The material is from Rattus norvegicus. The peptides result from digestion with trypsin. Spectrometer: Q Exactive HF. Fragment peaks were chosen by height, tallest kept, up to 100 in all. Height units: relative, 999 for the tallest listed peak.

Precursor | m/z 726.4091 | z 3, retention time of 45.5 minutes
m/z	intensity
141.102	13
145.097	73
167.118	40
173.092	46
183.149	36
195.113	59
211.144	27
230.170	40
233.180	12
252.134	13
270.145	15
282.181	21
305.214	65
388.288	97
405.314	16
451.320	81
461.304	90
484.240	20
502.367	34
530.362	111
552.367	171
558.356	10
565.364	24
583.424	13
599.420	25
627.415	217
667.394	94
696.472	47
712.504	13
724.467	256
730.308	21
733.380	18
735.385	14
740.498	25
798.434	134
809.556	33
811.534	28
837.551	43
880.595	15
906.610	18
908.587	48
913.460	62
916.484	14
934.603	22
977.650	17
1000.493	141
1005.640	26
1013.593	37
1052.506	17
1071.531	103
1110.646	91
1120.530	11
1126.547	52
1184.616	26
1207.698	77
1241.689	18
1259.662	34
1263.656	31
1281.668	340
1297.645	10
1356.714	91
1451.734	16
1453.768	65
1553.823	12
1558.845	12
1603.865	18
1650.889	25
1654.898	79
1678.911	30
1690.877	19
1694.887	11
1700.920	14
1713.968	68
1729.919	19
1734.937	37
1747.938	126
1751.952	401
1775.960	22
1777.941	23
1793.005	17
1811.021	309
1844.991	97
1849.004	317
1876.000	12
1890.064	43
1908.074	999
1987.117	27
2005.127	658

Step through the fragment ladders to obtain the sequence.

Charge 3+ and m/z 726.4091 put the neutral mass of the precursor at 2176.205 Da.

Take water plus a proton (19.018) as the start and read the y series from the C-terminus:
y1 451.320: +432.302 = K(+304.21)
y2 552.367: +101.047 = T
y3 667.394: +115.027 = D
y4 798.434: +131.040 = M
y5 913.460: +115.026 = D
y6 1000.493: +87.033 = S
y7 1071.531: +71.038 = A
y8 1184.616: +113.085 = L/I
y9 1281.668: +97.052 = P
y10 1713.968: +432.300 = K(+304.21)
y11 1811.021: +97.053 = P
y12 1908.074: +97.053 = P
y13 2005.127: +97.053 = P
End of the y ladder to MH+: 172.09 = possibly A + T (order not shown)

With a proton (1.007) as the starting point, the b ladder from the N-terminus reads:
b2 173.092: +172.085 = possibly A + T (order not shown)
b3 270.145: +97.053 = P

That gives [172.085 Da]PPPK[TMTpro]PLASDMDTK[TMTpro]; these steps do not settle the rest. Mass does not tell L from I, so L stands for either.

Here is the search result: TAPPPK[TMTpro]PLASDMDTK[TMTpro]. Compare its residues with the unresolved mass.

172.085 = TA (calculated 172.085)
The whole peptide comes to 2176.206 Da, against 2176.205 measured.

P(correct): 99%
Fragment ions: 1908.074 -> y_12, 2005.127 -> y_13, 1281.668 -> y_9, 1811.021 -> y_11, 724.467 -> internal PPPK[TMTpro], 627.415 -> internal PPK[TMTpro], 552.367 -> y_2, 1000.493 -> y_6, 798.434 -> y_4, 530.362 -> internal PK[TMTpro], 1071.531 -> y_7, 667.394 -> y_3, 451.320 -> y_1, 145.097 -> a_2, 1713.968 -> y_10, 305.214 -> whole tag, 913.460 -> y_5, 195.113 -> internal PP, 908.587 -> internal PPK[TMTpro]PLA, 173.092 -> b_2, 1890.064 -> y_12-H2O, 837.551 -> internal PPK[TMTpro]PL, 167.118 -> internal PP-CO, 183.149 -> internal PL-CO, 502.367 -> internal PK[TMTpro]-CO, 1263.656 -> y_9-H2O, 811.534 -> internal PK[TMTpro]PLA, 211.144 -> internal PL, 1987.117 -> y_13-H2O, 1184.616 -> y_8, 740.498 -> internal PK[TMTpro]PL, 934.603 -> internal PPPK[TMTpro]PL, 282.181 -> internal PLA, 484.240 -> internal PLASD, 1793.005 -> y_11-H2O, 270.145 -> b_3, 252.134 -> b_3-H2O